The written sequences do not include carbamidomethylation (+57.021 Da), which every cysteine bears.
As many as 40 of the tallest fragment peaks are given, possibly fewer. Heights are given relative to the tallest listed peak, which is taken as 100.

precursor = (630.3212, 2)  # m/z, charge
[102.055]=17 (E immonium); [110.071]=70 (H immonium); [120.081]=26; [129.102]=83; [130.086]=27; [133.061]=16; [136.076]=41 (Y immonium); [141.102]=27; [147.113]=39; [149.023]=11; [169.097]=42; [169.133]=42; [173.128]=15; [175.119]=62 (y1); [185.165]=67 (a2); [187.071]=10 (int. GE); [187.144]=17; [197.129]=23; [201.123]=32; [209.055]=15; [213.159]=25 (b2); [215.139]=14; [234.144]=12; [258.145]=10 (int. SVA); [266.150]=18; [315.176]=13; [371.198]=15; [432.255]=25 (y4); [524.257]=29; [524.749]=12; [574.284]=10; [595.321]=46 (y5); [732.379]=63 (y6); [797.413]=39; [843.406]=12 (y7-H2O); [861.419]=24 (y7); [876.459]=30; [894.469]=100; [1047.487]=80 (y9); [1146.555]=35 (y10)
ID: IVGEEHYSVAR [high, 99%]
Modifications: none; Chemical formula: C55H86N16O18; Error: -2.2 ppm; Organism: Schistosoma mansoni

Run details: The biological source of the sample is Schistosoma mansoni. Recorded for this sample: material: male head; time: adult, 45 days after mouse infection; sex: male. The proteins had been digested by trypsin.